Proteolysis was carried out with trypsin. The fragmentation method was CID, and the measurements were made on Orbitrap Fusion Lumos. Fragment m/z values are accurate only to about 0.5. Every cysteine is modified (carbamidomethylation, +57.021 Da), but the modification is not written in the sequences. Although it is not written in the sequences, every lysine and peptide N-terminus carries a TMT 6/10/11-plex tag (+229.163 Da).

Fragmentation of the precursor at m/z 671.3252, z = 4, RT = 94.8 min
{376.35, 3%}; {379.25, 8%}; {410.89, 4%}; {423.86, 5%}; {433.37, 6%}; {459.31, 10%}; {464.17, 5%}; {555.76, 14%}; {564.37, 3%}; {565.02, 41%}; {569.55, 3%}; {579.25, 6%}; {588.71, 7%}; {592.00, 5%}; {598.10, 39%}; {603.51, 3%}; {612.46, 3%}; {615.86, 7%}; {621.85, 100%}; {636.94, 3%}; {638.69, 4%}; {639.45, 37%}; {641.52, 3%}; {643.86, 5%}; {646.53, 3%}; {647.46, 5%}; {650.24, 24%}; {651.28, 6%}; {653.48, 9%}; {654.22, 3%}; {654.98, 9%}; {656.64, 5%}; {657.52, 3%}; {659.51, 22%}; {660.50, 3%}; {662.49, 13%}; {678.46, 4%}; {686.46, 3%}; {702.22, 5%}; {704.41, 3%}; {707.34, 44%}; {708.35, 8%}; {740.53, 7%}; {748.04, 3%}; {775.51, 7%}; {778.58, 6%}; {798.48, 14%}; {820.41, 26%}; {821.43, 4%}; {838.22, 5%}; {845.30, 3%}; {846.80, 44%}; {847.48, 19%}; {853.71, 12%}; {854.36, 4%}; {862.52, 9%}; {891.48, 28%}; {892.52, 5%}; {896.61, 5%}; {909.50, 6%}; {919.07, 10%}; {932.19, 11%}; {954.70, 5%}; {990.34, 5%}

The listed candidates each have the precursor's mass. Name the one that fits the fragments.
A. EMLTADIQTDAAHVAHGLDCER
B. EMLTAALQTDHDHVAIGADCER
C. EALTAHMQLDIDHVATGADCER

Candidate B: EMLTAALQTDHDHVAIGADCER. Count the b and y ions that match: 13 for A, 32 for B and 13 for C.

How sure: very high
Fragment assignments: y3 +CER (464.17); y4 +D (579.25); y5 +A (650.24); y6 +G (707.34); y7 +I (820.41); y8 +A (891.48); y11^2 +DHV (621.85); y14^2 +TDH (798.48); y15^2 +Q (862.52); y16^2 +L (919.07); b3 +EML (603.51); b4 +T (704.41); b5 +A (775.51); b13^2 (846.80); b13^3 (565.02); b14^2 +V (896.61); b14^3 (598.10); b15^2 +A (932.19); b16^3 +I (659.51); b4-H2O (686.46); y5 M+1 (651.28); y6 M+1 (708.35); y7 M+1 (821.43); y8 M+1 (892.52)